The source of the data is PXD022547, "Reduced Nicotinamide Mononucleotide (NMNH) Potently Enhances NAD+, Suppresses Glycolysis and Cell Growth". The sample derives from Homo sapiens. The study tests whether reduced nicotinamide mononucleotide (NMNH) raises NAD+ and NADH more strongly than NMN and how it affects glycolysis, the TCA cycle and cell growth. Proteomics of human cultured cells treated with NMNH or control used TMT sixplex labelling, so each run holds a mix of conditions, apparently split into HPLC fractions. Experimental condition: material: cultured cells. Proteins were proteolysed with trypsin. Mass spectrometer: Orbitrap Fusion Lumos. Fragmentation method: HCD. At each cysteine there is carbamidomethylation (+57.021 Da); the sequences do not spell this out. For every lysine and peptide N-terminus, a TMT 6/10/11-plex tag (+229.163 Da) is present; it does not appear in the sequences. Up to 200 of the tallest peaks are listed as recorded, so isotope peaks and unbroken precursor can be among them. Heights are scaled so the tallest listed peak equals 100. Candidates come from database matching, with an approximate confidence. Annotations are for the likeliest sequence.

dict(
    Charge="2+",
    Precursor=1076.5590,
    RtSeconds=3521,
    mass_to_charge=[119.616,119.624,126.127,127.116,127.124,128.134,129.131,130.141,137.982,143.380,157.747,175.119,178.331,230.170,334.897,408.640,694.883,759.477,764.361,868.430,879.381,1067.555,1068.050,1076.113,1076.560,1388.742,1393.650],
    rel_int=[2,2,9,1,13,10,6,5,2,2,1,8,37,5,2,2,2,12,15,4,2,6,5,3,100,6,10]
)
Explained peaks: 175.119 [y1]; 764.361 [y6]; 879.381 [y7]; 1393.650 [y13]; 759.477 [b3]; 1388.742 [b10]; 694.883 [b10^2+]; 868.430 [b13^2+]; 1067.555 [prec-18^2+]; 1076.560 [prec^2+]; 230.170 [cleaved tag]; 126.127 [reporter]; 127.124 [reporter]; 128.134 [reporter]; 129.131 [reporter]; 130.141 [reporter]; 1068.050 [prec-18^2+ M+1]
Matches:
- GKDGVGAVMDSMELER (prob. 0.90)
Modified residues: only the fixed ones | Formula: C84[13C]8H156N22[15N]2O30S2 | Mass error: -1.6 ppm | Intensity explained: 80% | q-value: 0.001 | Source protein: Elongation factor G, mitochondrial (GFM1, Q96RP9) | Location: 81-96 | Species: Homo sapiens | Measured neutral mass: 2151.103 Da | Stretches of unproven order: G1-D3, G4-M9, S11-E13, L14-E15